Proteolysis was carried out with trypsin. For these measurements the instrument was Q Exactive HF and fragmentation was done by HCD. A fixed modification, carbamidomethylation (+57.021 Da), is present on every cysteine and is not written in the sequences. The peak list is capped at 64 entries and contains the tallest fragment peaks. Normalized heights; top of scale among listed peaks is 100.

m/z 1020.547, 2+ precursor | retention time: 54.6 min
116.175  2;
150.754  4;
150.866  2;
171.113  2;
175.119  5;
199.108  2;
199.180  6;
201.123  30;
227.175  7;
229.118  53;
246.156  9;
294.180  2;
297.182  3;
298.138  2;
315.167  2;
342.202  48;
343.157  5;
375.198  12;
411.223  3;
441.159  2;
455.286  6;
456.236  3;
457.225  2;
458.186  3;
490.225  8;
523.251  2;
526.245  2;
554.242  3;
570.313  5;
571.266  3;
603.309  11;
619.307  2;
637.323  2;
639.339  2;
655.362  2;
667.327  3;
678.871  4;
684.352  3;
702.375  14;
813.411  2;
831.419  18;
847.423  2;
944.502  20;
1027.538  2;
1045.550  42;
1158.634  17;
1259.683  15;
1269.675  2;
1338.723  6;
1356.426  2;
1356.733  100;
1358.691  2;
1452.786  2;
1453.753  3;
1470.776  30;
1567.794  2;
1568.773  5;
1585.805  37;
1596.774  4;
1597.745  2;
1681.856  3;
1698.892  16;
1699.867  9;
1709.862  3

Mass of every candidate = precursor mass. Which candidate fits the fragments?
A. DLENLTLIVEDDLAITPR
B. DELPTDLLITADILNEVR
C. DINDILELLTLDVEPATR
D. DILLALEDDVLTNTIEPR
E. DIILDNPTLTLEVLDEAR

Answer: E
Matched b and y ions stand at 2 for A, 1 for B, 9 for C, 6 for D and 22 for E.

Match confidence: 99%
Peaks accounted for: 171.113 -> internal-PT-CO, 175.119 -> y1, 199.108 -> internal-PT, 199.180 -> internal-II-CO, 201.123 -> a2, 227.175 -> internal-II, 229.118 -> b2, 246.156 -> y2, 342.202 -> b3, 375.198 -> y3, 455.286 -> b4, 457.225 -> internal-EVLD, 490.225 -> y4, 570.313 -> b5, 603.309 -> y5, 655.362 -> internal-PTLTLE, 667.327 -> b6-NH3, 678.871 -> y12++, 684.352 -> b6, 702.375 -> y6, 813.411 -> y7-H2O, 831.419 -> y7, 944.502 -> y8, 1027.538 -> y9-H2O, 1045.550 -> y9, 1158.634 -> y10, 1259.683 -> y11, 1338.723 -> b12, 1356.733 -> y12, 1453.753 -> y13-NH3, 1470.776 -> y13, 1567.794 -> y14-H2O, 1568.773 -> y14-NH3, 1585.805 -> y14, 1681.856 -> y15-NH3, 1698.892 -> y15